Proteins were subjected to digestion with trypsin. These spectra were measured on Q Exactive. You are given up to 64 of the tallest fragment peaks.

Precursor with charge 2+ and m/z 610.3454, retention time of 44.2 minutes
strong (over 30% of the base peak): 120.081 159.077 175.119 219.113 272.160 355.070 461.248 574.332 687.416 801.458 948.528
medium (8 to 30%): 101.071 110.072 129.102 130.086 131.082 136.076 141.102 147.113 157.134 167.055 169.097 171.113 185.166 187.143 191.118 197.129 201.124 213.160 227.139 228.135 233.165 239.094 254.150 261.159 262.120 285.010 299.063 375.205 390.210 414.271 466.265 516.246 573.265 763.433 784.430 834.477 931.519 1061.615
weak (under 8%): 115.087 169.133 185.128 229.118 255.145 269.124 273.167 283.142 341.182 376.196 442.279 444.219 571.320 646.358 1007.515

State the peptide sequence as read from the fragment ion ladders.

Precursor record: m/z 610.3454 | charge 2+ | neutral mass 1218.676 Da.

y ladder, read from the C-terminal end, beginning with water plus a proton (19.018):
y1 175.119: +156.101 = R
y3 390.210: +215.091 = a gap (could be N + T, or Q + S, in either order)
y4 461.248: +71.038 = A
y5 574.332: +113.084 = L/I
y6 687.416: +113.084 = L/I
y7 801.458: +114.042 = N
y8 948.528: +147.070 = F
y9 1061.615: +113.087 = L/I
Difference between MH+ and the last y ion: 158.07 = a gap (could be A + S, or G + T, in either order)

b ladder as read from the N-terminus, with a proton (1.007) as the base:
b2 159.077: +158.070 = a gap (could be A + S, or G + T, in either order)
b3 272.160: +113.083 = L/I
b? 646.358: +374.198 = a gap that this step does not resolve

Reading, N- to C-terminus: [gap 158.070]LFNLLA[gap 215.091]R (unresolved stretches are given as masses). I and L are not distinguished.

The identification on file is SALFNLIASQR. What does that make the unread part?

Gap 158.070 -> SA (158.069)
Gap 215.091 -> SQ (215.091)
Peptide mass: 1218.672 Da (calculated).

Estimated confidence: 99%
Peak assignments: Imm-Q at 101.071, Imm-F at 120.081, a2+ at 131.082, int. AL-CO at 157.134, b2+ at 159.077, y1+ at 175.119, int. AL at 185.128, int. NL at 228.135, int. LF-CO at 233.165, b3-H2O+ at 254.150, int. LF at 261.159, int. FN at 262.120, b3+ at 272.160, int. LFN at 375.205, y3+ at 390.210, y4-NH3+ at 444.219, y4+ at 461.248, b5-NH3+ at 516.246, y5+ at 574.332, b6+ at 646.358, y6+ at 687.416, y7-NH3+ at 784.430, y7+ at 801.458, y8+ at 948.528, y9+ at 1061.615